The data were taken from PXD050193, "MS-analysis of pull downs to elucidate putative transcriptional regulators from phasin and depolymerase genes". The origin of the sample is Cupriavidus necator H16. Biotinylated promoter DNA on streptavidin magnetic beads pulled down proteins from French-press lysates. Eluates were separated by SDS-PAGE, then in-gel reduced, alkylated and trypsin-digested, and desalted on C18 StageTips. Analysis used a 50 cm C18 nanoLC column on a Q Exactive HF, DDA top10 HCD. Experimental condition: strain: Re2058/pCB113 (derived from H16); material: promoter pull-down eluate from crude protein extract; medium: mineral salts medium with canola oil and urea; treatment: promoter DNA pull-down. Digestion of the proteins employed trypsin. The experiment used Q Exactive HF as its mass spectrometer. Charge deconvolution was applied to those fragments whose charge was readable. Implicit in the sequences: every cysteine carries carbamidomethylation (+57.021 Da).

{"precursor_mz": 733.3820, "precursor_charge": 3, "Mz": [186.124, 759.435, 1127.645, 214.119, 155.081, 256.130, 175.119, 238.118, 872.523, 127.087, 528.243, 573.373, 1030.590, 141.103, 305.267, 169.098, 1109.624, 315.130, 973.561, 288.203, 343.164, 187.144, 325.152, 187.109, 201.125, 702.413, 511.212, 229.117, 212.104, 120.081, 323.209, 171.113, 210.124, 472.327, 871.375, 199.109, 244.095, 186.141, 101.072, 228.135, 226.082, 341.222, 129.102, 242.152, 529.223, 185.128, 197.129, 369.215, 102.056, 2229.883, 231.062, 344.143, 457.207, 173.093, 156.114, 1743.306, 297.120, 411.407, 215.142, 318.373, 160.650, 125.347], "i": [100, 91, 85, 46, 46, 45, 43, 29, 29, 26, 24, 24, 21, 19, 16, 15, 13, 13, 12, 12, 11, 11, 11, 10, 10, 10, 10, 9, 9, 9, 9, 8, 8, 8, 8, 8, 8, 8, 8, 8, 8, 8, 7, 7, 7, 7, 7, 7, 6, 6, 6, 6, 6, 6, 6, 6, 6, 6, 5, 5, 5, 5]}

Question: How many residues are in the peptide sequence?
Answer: 21 residues in total.

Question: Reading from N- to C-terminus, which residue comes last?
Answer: R (arginine).

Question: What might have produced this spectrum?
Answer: NVENALDDVTPGTLGETALIR (very high)

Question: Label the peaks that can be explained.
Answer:
| m/z | ion |
|---|---|
| 102.056 | imm E |
| 127.087 | internal PG-28 |
| 155.081 | internal PG |
| 171.113 | internal LG |
| 173.093 | internal TA |
| 175.119 | y1 |
| 185.128 | internal AL |
| 186.124 | a2 |
| 199.109 | internal TP |
| 201.125 | internal VT |
| 214.119 | b2 |
| 226.082 | internal EN-18 |
| 229.117 | internal VE |
| 231.062 | internal DD |
| 238.118 | internal TPG-18 |
| 244.095 | internal EN |
| 256.130 | internal TPG |
| 288.203 | y2 |
| 297.120 | internal ENA-18 |
| 315.130 | internal ENA |
| 325.152 | b3-18 |
| 343.164 | b3 |
| 344.143 | internal LDD |
| 369.215 | internal PGTL |
| 457.207 | b4 |
| 472.327 | y4 |
| 511.212 | b5-17 |
| 528.243 | b5 |
| 573.373 | y5 |
| 702.413 | y6 |
| 759.435 | y7 |
| 871.375 | b8 |
| 872.523 | y8 |
| 973.561 | y9 |
| 1030.590 | y10 |
| 1109.624 | y11-18 |
| 1127.645 | y11 |

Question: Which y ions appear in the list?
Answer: y1, y2, y4, y5, y6, y7, y8, y9, y10 and y11.

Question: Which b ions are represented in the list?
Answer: b2, b3, b4, b5 and b8.

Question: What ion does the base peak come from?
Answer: m/z 186.124 corresponds to a2, i.e. the first 2 residues (NV), charge 1+, minus CO.